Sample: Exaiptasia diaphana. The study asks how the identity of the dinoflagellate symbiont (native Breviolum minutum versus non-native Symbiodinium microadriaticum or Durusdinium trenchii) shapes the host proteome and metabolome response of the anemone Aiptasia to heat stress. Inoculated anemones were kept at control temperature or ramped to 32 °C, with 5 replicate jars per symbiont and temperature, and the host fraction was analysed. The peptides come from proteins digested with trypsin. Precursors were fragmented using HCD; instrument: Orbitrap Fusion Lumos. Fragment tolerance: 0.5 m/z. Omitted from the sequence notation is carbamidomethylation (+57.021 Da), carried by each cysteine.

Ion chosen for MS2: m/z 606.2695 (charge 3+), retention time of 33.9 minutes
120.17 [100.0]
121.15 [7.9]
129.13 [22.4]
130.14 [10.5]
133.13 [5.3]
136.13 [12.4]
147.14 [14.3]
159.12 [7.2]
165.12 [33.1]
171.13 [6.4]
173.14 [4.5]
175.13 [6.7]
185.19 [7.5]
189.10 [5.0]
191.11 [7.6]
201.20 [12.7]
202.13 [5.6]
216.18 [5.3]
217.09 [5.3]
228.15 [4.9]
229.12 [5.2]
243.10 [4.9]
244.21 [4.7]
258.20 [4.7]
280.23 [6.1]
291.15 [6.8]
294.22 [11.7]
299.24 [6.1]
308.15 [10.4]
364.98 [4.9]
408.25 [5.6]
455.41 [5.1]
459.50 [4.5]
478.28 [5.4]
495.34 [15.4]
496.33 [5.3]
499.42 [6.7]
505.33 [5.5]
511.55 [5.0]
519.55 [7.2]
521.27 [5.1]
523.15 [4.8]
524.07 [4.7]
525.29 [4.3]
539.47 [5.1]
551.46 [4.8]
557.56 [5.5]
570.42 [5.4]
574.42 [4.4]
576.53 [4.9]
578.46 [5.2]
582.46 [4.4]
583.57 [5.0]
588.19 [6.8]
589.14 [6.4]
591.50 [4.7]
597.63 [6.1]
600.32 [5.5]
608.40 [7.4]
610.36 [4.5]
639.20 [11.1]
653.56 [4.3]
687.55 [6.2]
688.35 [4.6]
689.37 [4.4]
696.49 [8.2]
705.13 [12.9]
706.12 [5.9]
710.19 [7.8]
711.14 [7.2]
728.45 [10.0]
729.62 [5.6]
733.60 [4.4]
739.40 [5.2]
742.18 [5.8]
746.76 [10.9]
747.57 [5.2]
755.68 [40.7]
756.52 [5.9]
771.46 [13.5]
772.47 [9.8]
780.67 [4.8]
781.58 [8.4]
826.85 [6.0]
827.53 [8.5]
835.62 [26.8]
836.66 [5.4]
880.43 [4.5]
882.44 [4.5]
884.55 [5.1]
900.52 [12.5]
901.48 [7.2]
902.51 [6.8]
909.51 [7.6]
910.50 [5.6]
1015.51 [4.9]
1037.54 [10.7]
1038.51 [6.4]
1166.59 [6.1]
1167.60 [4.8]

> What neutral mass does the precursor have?
The m/z less the proton mass (1.00728), all multiplied by 3, is 1815.787 Da.

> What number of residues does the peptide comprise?
14 residues long.

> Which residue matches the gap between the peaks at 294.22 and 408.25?
Taking the difference yields 114.03, in agreement with asparagine (N), residue mass 114.04.

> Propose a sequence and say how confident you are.
1) FCTNQEHEYISNFK | 0.99

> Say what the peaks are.
Imm-F 120.17
y1-18 129.13
Imm-Y 136.13
y1 147.14
y2 294.22
b2 308.15
y3 408.25
y4-17 478.28
y4 495.34
y4 isotope 496.33
b4 523.15
y5 608.40
b11-18^2+ or y11-17^2+ 696.49
y11^2+ 705.13
y12^2+ 755.68
y6 771.46
y13^2+ 835.62
y7 900.52
y7 isotope 901.48
y8 1037.54
y8 isotope 1038.51
y9 1166.59
y9 isotope 1167.60

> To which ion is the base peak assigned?
The peak at m/z 120.17 belongs to Imm-F, i.e. the immonium ion of phenylalanine.